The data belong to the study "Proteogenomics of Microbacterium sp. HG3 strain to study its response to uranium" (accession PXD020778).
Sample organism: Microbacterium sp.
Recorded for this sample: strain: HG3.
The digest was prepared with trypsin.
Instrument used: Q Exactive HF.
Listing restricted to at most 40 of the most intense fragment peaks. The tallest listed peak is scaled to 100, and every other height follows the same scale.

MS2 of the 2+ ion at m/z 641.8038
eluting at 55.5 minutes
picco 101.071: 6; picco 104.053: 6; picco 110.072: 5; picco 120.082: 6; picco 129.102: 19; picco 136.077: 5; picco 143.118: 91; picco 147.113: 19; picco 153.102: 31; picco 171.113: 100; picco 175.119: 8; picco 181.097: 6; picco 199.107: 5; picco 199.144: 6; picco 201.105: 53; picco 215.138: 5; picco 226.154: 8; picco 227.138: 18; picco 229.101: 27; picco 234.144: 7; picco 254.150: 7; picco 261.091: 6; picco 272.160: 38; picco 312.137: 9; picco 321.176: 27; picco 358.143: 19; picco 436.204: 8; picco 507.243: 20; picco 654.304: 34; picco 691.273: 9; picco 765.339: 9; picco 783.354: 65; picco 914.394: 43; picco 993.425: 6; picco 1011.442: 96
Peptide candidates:
* GLTPMEFADSSK - 0.99
Modifications: none | Elemental formula: C55H87N13O20S | Theoretical neutral mass: 1281.5911 Da | Mass error: +1.5 ppm | Matched intensity: 92% | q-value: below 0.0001 | Observed mass: 1281.593 Da
Assigned peaks: 147.113 = y1, 234.144 = y2, 321.176 = y3, 436.204 = y4, 507.243 = y5, 654.304 = y6, 783.354 = y7, 914.394 = y8, 1011.442 = y9, 171.113 = b2, 272.160 = b3, 129.102 = y1-H2O, 765.339 = y7-H2O, 993.425 = y9-H2O, 153.102 = b2-H2O, 254.150 = b3-H2O, 143.118 = a2, 181.097 = internal TP-H2O, 199.107 = internal TP, 201.105 = internal PM-CO, 215.138 = internal LT, 229.101 = internal PM, 261.091 = internal ME, 358.143 = internal PME, 691.273 = internal PMEFAD, 104.053 = imm(M), 120.082 = imm(F)